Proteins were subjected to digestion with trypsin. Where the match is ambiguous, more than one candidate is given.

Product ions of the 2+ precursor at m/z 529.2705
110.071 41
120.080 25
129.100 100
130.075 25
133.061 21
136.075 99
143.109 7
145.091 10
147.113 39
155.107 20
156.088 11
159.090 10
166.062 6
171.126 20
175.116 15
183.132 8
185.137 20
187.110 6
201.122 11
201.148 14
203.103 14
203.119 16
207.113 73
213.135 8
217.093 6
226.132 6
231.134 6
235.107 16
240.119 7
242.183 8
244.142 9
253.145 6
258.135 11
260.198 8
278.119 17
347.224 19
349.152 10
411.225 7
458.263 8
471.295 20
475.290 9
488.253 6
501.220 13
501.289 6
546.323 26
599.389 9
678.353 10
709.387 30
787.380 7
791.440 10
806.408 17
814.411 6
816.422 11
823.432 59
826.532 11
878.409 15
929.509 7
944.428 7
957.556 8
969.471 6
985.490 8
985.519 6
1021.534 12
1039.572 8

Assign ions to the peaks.
136.075 -> imm Y; 147.113 -> y1; 207.113 -> a2; 235.107 -> b2; 260.198 -> y2; 347.224 -> y3; 349.152 -> b3; 458.263 -> y4-NH3; 475.290 -> y4; 546.323 -> y5; 709.387 -> y6; 806.408 -> y7-NH3; 823.432 -> y7; 969.471 -> y8-NH3

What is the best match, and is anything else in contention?
AYNYAQSLK (prob. 99%)

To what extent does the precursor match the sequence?
The deviation from the calculated m/z of 529.2693 is +2.3 ppm.